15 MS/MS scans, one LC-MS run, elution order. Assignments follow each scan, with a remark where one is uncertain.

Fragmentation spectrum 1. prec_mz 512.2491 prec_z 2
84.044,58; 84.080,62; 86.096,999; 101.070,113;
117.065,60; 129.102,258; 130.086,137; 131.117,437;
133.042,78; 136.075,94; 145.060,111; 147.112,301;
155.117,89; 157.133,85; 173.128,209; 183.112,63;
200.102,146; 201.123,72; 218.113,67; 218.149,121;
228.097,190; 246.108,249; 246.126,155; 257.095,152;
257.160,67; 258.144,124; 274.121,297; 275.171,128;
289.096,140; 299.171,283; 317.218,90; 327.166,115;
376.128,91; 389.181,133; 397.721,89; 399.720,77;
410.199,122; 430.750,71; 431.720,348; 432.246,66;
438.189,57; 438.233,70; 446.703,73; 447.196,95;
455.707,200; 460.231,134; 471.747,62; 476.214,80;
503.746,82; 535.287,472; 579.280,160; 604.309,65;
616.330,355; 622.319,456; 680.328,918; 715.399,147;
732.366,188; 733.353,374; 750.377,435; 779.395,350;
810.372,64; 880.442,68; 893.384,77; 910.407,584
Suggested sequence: unassigned
Some peaks fit a peptide that may have been co-isolated: SGTVTM[Oxidation]DVAK (2+), giving b2 145.060, y1 147.112, y2 218.149, b3 246.108, y3 317.218, y4 432.246, y5 579.280, y6 680.328, y7 779.395, y8 880.442

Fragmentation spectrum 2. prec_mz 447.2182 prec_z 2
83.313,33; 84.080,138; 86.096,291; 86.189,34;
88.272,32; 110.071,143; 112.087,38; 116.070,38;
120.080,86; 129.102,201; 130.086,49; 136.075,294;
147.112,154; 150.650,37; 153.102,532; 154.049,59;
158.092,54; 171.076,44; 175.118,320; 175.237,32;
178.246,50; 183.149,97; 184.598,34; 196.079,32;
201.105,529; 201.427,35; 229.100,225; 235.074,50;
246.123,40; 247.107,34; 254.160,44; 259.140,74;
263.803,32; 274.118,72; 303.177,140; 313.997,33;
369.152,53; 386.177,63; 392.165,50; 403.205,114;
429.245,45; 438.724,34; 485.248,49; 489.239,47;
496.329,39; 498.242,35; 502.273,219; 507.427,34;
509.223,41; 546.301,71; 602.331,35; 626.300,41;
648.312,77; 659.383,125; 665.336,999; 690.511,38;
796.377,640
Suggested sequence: no confident match

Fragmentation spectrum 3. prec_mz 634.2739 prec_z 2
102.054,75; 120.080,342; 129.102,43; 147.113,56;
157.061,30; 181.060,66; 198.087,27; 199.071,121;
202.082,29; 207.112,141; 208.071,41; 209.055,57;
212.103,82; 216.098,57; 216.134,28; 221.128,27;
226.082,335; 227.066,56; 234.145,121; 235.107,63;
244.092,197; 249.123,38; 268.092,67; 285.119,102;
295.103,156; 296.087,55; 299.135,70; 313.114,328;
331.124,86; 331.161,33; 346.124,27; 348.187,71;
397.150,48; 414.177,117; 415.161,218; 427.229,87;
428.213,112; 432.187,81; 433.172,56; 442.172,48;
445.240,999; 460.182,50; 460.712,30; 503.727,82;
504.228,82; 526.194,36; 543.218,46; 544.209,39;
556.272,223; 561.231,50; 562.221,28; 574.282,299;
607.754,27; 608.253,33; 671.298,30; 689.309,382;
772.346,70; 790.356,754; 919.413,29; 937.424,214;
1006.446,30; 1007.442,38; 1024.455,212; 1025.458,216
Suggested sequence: ENSFTDEPNSK, 98%
Peak assignments:
102.054,75 (a1); 120.080,342 (imm F); 129.102,43 (y1-H2O); 147.113,56 (y1);
157.061,30 (unassigned); 181.060,66 (unassigned); 198.087,27 (unassigned); 199.071,121 (unassigned);
202.082,29 (internal-NS); 207.112,141 (internal-SF-CO); 208.071,41 (unassigned); 209.055,57 (unassigned);
212.103,82 (internal-PN); 216.098,57 (a2); 216.134,28 (y2-H2O); 221.128,27 (internal-FT-CO);
226.082,335 (b2-H2O); 227.066,56 (b2-NH3); 234.145,121 (y2); 235.107,63 (internal-SF);
244.092,197 (b2); 249.123,38 (internal-FT); 268.092,67 (unassigned); 285.119,102 (unassigned);
295.103,156 (unassigned); 296.087,55 (unassigned); 299.135,70 (internal-PNS); 313.114,328 (b3-H2O);
331.124,86 (b3); 331.161,33 (y3-NH3); 346.124,27 (internal-TDE); 348.187,71 (y3);
397.150,48 (unassigned); 414.177,117 (unassigned); 415.161,218 (unassigned); 427.229,87 (y4-H2O);
428.213,112 (y4-NH3); 432.187,81 (unassigned); 433.172,56 (unassigned); 442.172,48 (unassigned);
445.240,999 (y4); 460.182,50 (b4-H2O); 460.712,30 (unassigned); 503.727,82 (y9-H2O²⁺);
504.228,82 (y9-H2O²⁺ 13C); 526.194,36 (unassigned); 543.218,46 (unassigned); 544.209,39 (unassigned);
556.272,223 (y5-H2O); 561.231,50 (b5-H2O); 562.221,28 (unassigned); 574.282,299 (y5);
607.754,27 (unassigned); 608.253,33 (unassigned); 671.298,30 (y6-H2O); 689.309,382 (y6);
772.346,70 (y7-H2O); 790.356,754 (y7); 919.413,29 (y8-H2O); 937.424,214 (y8);
1006.446,30 (y9-H2O); 1007.442,38 (unassigned); 1024.455,212 (y9); 1025.458,216 (y9 13C)

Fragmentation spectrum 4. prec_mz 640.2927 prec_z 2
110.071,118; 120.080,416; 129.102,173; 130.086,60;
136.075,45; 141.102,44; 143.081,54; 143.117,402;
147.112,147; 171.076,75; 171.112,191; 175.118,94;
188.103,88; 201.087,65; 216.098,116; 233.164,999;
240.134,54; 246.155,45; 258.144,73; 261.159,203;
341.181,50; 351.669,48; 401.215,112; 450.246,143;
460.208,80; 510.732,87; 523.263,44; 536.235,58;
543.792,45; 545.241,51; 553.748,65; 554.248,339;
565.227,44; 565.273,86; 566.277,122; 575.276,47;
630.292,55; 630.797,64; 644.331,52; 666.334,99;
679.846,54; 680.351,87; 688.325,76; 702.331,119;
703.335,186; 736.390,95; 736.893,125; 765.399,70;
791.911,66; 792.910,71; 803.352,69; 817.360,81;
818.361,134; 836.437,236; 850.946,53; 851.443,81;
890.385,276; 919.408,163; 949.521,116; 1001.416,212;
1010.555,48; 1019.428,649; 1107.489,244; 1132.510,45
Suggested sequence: none found
Some peaks fit a peptide that may have been co-isolated: NTTQLASNHIAVQHPER (3+), giving y1 175.118, b2 216.098, y3 401.215, y5 666.334, y6 765.399, y7 836.437, y8 949.521

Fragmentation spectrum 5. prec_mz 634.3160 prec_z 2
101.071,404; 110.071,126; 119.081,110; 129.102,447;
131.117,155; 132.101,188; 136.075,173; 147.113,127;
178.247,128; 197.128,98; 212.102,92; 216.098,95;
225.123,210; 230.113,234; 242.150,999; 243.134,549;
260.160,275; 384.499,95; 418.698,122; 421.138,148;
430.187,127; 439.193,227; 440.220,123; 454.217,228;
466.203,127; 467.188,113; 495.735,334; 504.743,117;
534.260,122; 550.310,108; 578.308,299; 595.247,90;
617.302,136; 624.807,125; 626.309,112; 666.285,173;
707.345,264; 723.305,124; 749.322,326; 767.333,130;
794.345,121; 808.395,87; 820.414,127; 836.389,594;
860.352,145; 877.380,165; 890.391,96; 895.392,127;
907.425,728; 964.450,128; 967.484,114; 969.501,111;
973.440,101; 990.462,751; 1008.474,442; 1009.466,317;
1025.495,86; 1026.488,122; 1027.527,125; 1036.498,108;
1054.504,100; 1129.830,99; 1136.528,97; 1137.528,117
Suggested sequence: unidentified

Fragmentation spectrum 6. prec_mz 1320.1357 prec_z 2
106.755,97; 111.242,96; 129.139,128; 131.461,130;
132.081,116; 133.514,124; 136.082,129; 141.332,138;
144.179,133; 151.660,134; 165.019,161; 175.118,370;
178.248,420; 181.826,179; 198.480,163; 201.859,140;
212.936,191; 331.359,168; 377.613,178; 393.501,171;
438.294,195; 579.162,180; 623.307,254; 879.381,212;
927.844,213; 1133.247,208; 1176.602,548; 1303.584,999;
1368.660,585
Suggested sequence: no peptide assigned

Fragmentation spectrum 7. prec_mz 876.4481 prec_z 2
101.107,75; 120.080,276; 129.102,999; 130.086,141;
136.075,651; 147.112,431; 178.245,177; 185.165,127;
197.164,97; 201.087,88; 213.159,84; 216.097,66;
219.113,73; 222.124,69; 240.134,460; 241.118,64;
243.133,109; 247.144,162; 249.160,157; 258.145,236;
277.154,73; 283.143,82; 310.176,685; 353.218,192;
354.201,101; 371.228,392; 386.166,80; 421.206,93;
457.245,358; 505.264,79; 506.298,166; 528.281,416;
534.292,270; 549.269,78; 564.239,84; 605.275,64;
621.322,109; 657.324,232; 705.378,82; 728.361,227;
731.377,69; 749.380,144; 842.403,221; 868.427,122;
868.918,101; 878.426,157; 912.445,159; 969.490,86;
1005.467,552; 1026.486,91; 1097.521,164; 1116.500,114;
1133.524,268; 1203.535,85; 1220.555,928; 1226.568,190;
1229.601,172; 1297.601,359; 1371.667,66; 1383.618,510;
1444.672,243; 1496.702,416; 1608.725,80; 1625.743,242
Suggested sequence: unknown

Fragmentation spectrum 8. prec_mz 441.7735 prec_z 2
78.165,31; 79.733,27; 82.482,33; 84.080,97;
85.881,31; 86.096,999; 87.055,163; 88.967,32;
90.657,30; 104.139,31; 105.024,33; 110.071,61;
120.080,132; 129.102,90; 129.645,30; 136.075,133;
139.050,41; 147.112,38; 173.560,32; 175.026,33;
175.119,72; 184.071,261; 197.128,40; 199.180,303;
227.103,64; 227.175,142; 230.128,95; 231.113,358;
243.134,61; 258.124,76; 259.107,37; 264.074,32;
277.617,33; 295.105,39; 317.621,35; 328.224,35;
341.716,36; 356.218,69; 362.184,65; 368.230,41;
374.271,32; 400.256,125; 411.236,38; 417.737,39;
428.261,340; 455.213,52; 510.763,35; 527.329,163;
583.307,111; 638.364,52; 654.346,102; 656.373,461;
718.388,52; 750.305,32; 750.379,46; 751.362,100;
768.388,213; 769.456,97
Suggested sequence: unknown

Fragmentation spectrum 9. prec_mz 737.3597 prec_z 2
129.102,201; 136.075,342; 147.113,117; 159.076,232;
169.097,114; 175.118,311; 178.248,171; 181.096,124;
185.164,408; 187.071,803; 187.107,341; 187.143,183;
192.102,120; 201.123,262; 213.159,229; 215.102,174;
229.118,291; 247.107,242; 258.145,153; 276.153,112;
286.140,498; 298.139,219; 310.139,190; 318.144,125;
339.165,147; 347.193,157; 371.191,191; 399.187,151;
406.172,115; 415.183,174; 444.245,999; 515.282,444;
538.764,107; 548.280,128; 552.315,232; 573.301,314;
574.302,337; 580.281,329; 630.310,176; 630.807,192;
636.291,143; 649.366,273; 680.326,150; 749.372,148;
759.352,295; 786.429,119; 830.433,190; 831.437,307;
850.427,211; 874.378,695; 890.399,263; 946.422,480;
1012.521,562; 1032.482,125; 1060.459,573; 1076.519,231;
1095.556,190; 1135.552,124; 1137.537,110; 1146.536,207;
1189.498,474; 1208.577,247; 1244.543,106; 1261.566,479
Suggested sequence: unidentified

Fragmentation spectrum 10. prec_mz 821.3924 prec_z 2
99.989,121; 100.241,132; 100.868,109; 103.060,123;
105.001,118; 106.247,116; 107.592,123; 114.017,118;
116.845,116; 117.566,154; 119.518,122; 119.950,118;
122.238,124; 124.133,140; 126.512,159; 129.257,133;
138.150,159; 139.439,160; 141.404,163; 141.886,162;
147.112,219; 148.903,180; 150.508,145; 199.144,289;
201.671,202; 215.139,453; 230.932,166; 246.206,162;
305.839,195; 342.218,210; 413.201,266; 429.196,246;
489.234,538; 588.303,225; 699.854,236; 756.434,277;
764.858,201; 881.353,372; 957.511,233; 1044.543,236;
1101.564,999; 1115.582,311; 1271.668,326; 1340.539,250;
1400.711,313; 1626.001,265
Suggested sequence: not identified

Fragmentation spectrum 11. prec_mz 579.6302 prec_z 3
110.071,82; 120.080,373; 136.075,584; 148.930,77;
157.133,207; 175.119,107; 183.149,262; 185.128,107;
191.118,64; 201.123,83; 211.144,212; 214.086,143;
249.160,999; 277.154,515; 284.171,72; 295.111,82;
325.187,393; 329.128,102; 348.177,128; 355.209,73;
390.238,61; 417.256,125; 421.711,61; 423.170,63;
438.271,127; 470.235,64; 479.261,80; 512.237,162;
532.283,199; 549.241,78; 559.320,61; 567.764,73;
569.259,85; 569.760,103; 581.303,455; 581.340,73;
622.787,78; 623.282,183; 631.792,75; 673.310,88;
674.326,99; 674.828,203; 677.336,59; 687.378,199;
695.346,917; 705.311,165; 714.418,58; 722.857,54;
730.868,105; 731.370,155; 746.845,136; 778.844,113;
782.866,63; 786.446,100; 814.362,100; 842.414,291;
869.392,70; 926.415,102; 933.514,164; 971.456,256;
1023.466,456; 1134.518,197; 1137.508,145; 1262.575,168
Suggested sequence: not identified

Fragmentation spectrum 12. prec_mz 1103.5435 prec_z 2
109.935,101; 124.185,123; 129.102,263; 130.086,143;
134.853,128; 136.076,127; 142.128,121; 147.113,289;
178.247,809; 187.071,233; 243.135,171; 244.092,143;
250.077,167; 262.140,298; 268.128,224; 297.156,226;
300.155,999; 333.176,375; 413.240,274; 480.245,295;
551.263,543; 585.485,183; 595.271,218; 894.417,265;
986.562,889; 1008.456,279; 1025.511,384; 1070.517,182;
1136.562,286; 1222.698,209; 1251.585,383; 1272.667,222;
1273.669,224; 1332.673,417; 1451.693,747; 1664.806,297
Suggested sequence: no peptide assigned

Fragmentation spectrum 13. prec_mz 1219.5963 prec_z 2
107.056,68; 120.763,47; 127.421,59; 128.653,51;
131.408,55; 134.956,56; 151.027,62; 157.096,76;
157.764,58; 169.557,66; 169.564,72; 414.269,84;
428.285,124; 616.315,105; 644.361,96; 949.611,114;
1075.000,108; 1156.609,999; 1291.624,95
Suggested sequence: none found

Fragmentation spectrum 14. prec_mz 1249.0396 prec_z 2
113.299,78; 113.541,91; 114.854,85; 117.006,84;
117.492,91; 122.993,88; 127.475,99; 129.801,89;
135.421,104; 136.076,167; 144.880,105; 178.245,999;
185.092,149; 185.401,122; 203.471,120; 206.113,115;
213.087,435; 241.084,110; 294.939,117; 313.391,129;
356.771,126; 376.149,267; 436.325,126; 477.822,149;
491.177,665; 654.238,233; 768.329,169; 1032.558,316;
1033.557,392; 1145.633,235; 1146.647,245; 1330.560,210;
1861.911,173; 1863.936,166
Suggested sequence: none found

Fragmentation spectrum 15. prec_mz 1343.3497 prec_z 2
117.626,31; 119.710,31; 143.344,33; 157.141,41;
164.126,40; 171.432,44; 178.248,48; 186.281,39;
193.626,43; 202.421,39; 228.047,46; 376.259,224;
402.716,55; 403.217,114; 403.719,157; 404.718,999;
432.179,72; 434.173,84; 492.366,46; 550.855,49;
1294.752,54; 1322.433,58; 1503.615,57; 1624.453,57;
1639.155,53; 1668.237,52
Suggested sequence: unassigned

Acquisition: Sampled organism(s): Prevotella intermedia ATCC 25611 = DSM 20706. Conditions of this sample: strain: ATCC 25611. Proteins were subjected to digestion with trypsin. Instrument used: Orbitrap Fusion Lumos.